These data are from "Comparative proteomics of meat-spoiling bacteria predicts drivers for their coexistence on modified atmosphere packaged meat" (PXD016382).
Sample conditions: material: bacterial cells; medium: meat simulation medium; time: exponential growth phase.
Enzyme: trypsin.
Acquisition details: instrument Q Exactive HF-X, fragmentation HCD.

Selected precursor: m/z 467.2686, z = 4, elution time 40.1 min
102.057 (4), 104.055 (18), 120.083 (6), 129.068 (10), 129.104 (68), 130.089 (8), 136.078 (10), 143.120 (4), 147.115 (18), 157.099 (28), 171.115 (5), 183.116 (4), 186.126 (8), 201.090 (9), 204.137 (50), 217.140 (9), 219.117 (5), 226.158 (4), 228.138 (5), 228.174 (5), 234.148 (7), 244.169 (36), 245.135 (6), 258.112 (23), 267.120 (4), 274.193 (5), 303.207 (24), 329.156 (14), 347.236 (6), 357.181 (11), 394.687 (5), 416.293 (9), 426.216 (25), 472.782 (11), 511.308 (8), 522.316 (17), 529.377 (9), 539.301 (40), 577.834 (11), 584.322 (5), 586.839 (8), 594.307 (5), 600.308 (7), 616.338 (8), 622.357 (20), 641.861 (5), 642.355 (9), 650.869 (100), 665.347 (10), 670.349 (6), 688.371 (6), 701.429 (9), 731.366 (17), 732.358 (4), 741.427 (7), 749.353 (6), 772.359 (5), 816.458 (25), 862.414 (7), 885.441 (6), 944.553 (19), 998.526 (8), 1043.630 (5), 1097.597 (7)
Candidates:
* LKENLTTYKEDALLSK (prob. 0.90)
Modifications: none | Calculated mass: 1865.0146 Da | Error: +16.4 ppm | Cleavages seen: 4 of 15 | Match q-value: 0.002 | Order not fixed by the main ion series: L1-T6, T7-L13
Fragment matches:
y1-NH3 130.089
Imm-Y 136.078
y1 147.115
y2 234.148
y3 347.236
y10(2+) 584.322